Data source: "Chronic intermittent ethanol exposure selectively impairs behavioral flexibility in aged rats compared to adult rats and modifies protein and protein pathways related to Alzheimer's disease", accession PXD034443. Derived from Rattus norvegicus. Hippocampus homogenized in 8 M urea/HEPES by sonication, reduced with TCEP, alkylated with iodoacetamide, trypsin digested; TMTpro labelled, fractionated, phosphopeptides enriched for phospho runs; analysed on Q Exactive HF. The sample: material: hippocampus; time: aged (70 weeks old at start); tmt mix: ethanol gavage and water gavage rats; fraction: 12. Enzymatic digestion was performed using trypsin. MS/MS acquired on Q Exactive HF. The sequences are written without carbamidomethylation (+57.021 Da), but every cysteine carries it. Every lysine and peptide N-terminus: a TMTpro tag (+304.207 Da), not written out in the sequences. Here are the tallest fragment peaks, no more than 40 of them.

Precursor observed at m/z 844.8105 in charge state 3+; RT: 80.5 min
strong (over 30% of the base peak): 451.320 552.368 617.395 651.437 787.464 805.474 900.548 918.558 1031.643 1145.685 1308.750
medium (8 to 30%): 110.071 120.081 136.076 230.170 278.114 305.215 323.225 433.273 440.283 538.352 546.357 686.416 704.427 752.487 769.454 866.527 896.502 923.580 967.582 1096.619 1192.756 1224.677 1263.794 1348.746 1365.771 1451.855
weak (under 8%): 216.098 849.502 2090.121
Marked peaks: immonium Y (136.08), int. TN (216.10), int. NY (278.11), tag ion (305.22), b1 (433.27), y1 (451.32), b2 (546.36), y2 (552.37), b3 (617.40), y3 (651.44), b4-H2O (686.42), b4 (704.43), y4 (752.49), b5-H2O (787.46), b5 (805.47), y5-NH3 (849.50), y5 (866.53), b6-H2O (900.55), b6 (918.56), y6 (967.58), b7 (1031.64), y7 (1096.62), b8 (1145.69), y9 (1224.68), b9 (1308.75), b10-NH3 (1348.75), b10 (1365.77)
Match: QIASTLLNYGAETNTVTK
Probability correct: 0.99
Elemental formula: C99[13C]14H188N24[15N]4O36; Calculated mass: 2531.4092 Da; Error: +0.2 ppm; Matched intensity: 83%; Bond coverage: 17 of 17; Termini: one end was not made by the enzyme; Stretches of unproven order: none